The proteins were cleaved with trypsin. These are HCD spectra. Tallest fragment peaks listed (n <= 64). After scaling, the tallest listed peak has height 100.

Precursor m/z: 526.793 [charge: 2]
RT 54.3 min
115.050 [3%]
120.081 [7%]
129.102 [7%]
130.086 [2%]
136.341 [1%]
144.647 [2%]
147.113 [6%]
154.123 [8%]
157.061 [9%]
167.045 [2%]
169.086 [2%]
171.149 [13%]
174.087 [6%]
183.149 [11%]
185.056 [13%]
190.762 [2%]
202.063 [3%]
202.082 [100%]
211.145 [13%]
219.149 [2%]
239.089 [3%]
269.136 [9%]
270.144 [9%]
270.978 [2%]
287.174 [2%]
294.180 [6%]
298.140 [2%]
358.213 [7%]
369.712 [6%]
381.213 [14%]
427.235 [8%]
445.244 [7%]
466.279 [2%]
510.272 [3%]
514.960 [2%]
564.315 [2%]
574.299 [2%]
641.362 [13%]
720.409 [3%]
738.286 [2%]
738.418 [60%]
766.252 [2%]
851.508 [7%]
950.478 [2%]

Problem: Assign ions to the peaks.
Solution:
- y1 +K, 147.11
- y2 +F, 294.18
- y3 +S, 381.21
- y5 +LF, 641.36
- y6 +P, 738.42
- y6(2+), 369.71
- y7 +I, 851.51
- b2 +SN, 202.08
- y1-H2O, 129.10
- y1-NH3, 130.09
- y4-H2O, 510.27
- y6-H2O, 720.41
- b2-NH3, 185.06
- b3-NH3, 298.14
- a2, 174.09
- a3, 287.17
- IP-CO internal, 183.15
- IP internal, 211.15
- PLF internal, 358.21
- PLFS internal, 445.24
- imm(F), 120.08

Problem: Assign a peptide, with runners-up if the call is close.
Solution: SNIPLFSFK
Conf.: 0.99
Other contenders: nothing close

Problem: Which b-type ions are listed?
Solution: b2.

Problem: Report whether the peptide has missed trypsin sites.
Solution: No site was missed.

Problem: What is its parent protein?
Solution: ABC-type transport system, sugar-family permease (CD630_08750, Q18A67), residues 107 to 115.

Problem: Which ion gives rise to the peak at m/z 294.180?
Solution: Peak at m/z 294.180, assigned y2: the last 2 residues (FK), charge 1+.